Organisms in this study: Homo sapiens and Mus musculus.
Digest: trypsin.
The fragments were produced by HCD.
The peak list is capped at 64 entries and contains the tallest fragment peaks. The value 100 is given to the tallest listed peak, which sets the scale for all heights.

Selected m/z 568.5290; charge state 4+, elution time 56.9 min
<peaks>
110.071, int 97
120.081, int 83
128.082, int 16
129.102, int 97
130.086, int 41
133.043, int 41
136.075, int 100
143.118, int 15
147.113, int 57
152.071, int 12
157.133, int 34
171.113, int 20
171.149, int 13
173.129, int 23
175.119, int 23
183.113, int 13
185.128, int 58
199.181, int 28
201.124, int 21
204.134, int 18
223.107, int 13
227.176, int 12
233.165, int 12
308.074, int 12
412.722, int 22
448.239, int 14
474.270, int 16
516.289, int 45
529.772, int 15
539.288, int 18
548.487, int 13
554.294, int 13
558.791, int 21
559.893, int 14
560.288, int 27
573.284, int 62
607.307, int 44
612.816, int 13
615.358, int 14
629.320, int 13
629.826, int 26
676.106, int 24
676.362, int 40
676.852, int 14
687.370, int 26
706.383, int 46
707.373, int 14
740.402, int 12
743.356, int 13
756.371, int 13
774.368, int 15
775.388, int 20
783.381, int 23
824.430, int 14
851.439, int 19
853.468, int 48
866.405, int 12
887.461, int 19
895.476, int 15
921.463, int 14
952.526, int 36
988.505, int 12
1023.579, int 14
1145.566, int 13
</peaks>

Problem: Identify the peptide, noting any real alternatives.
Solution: KSDIYVC(+57.02)M(+15.99)ISYAHNVAAQGK - 99%

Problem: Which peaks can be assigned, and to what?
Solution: 110.07 [immonium H] | 129.10 [y1-H2O] | 130.09 [y1-NH3] | 133.04 [immonium C(cam)] | 136.08 [immonium Y] | 147.11 [y1] | 204.13 [y2] | 412.72 [y8 2+] | 448.24 [y9 2+] | 474.27 [y5] | 529.77 [y10 2+] | 573.28 [y11 2+] | 607.31 [b5] | 629.83 [y12 2+] | 687.37 [y7] | 706.38 [b6] | 774.37 [y14-H2O 2+] | 824.43 [y8] | 866.41 [b7] | 895.48 [y9] | 1145.57 [y11]

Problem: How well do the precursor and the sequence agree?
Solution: The m/z should be 568.5279 in theory, so the error is +2.0 ppm.

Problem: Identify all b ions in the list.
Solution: b5, b6 and b7.

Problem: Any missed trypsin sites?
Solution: The count is 1, after K1.

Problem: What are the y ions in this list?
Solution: y1, y2, y5, y7, y8, y9, y10, y11 and y12.